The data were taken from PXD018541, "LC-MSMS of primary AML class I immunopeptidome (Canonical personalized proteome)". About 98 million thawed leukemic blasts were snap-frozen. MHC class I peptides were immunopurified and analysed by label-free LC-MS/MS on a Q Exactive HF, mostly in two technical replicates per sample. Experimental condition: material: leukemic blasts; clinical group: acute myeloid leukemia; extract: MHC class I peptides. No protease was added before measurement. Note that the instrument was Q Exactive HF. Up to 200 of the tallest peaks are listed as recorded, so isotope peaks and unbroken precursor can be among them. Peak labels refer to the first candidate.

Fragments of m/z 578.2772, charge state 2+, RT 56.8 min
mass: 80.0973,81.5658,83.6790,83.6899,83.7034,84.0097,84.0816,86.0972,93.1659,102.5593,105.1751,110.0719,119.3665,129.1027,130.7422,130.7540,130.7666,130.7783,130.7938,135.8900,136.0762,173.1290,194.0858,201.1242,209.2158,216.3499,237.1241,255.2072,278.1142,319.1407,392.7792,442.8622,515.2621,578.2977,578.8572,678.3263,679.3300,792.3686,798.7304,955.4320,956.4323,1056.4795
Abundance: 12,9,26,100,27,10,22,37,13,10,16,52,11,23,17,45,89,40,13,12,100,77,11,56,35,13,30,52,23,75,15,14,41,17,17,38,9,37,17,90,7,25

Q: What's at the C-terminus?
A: Tyrosine, written Y.

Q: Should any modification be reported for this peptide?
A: No, none.

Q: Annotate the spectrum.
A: y2 +HY (319.1407), y4 +PV (515.2621), y5 +Y (678.3263), y6 +N (792.3686), y7 +Y (955.4320), y8 +T (1056.4795), b2 +VT (201.1242), a2 (173.1290), YN internal (278.1142), imm. H (110.0719), imm. Y (136.0762), y5 M+1 (679.3300), y7 M+1 (956.4323)

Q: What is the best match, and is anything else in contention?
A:
1. VTYNYPVHY 0.99